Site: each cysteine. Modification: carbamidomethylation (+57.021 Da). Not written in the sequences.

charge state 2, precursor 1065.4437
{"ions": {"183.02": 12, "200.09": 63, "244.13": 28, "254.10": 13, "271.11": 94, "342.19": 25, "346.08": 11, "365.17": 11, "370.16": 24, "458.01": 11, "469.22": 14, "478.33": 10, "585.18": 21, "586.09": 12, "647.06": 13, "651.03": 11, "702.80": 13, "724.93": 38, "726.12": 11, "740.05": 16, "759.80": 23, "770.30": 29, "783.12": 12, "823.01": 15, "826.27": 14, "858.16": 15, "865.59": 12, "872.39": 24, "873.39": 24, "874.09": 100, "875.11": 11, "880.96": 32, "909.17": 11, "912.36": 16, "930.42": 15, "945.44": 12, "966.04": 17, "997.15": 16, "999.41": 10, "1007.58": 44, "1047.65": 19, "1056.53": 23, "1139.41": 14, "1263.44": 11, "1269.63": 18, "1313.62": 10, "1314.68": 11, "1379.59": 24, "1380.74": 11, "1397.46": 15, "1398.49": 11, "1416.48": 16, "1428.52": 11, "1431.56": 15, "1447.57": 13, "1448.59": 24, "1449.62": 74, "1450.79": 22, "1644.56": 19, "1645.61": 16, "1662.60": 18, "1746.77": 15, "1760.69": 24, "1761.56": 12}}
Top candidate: no peptide assigned
Neutral mass: 2128.873 Da

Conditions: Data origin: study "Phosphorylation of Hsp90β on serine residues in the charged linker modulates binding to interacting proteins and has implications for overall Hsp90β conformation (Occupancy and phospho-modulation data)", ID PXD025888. The sample under study is from Homo sapiens. Spectra from Orbitrap Fusion. Expect fragment mass errors of up to 0.5 m/z.